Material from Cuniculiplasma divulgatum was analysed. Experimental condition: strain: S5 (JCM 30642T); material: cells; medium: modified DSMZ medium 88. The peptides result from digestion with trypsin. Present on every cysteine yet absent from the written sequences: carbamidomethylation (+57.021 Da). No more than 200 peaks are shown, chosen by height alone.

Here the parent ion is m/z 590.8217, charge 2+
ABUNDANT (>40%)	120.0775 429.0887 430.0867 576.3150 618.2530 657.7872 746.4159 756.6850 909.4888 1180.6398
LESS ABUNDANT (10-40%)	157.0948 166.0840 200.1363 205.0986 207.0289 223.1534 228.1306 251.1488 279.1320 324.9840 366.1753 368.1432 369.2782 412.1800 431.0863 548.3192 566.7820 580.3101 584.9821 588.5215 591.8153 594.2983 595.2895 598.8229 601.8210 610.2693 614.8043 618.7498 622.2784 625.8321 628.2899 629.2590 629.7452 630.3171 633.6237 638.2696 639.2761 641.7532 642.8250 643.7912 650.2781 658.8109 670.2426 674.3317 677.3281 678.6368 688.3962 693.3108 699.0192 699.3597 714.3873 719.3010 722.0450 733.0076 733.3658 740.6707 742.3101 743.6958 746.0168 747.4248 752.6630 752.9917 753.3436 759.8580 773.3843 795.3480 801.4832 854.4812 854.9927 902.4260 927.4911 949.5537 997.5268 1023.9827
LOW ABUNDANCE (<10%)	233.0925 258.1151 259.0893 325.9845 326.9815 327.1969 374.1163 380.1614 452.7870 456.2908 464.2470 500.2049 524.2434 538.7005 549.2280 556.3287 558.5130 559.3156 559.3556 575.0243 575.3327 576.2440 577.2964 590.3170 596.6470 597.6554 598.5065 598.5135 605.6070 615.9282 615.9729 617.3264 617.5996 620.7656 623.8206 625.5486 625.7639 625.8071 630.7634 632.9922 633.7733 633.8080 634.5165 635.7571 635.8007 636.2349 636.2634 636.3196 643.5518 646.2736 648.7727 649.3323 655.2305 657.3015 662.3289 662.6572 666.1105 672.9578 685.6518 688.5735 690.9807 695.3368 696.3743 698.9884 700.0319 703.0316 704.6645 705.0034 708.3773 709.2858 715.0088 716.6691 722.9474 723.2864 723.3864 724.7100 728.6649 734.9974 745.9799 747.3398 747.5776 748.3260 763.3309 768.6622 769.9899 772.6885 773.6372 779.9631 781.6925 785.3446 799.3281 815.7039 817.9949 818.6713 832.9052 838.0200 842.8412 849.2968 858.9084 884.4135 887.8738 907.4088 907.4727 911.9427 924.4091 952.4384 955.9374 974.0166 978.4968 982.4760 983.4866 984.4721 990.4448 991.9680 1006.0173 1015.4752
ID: TMFLETLAVR
Conf.: probable, 90%
Other contenders: none
Modifications: none
Monoisotopic mass: 1179.6322 Da
Mass error: -2.8 ppm
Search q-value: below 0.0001
Species: Cuniculiplasma divulgatum
Residues whose order the peaks leave open: T1-M2, T6-A8, V9-R10
Assignments: 205.0986 is a2, 233.0925 is b2, 380.1614 is b3, 559.3556 is y5, 594.2983 is a5, 622.2784 is b5, 688.3962 is y6, 801.4832 is y7, 907.4727 is b8, 1180.6398 is precursor